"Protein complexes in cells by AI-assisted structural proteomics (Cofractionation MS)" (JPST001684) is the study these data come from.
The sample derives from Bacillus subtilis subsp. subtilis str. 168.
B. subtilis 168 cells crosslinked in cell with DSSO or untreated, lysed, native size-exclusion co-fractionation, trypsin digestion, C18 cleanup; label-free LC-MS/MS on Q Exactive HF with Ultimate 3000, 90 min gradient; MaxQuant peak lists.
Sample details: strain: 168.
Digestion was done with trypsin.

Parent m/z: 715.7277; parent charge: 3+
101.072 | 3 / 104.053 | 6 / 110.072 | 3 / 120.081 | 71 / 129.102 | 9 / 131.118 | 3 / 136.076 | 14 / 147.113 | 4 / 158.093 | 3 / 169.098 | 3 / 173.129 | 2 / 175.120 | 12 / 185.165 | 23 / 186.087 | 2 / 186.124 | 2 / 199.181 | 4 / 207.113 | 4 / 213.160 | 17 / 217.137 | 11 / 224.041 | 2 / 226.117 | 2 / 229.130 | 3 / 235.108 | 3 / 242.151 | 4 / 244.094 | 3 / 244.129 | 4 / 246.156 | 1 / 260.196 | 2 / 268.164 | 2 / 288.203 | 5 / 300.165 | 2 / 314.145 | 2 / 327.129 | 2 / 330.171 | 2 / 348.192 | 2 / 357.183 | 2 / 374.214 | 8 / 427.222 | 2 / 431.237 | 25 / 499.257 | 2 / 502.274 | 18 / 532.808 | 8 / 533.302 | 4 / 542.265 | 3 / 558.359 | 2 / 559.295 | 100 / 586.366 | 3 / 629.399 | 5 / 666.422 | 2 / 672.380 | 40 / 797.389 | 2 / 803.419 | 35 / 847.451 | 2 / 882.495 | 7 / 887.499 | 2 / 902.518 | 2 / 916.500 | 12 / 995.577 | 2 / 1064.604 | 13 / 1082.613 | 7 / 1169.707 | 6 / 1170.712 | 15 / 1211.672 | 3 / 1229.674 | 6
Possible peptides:
- VLDKPISELSFLMIGAGGAAR | 99%
Mods: none
Molecular formula: C96H161N25O28S
Calculated monoisotopic mass: 2144.1664 Da
Explained intensity: 79%
Interpreted peaks:
  559.295 y7
  120.081 Imm-F
  672.380 y8
  803.419 y9
  431.237 y5
  185.165 a2
  502.274 y6
  213.160 b2
  1064.604 b10-H2O
  916.500 y10
  175.120 y1
  532.808 b10-H2O^2+
  374.214 y4
  882.495 b8
  1082.613 b10
  1229.674 b11
  104.053 Imm-M
  242.151 IGA internal
  244.129 DK internal
  207.113 SF-CO internal
  235.108 SF internal
  229.130 y2-NH3
  542.265 y7-NH3
  158.093 y1-NH3
  1211.672 b11-H2O
  427.222 PISE internal
  186.087 GAG internal
  268.164 b5-H2O^2+
  348.192 LSF internal
  300.165 y3-NH3
  666.422 b6
  995.577 b9
  246.156 y2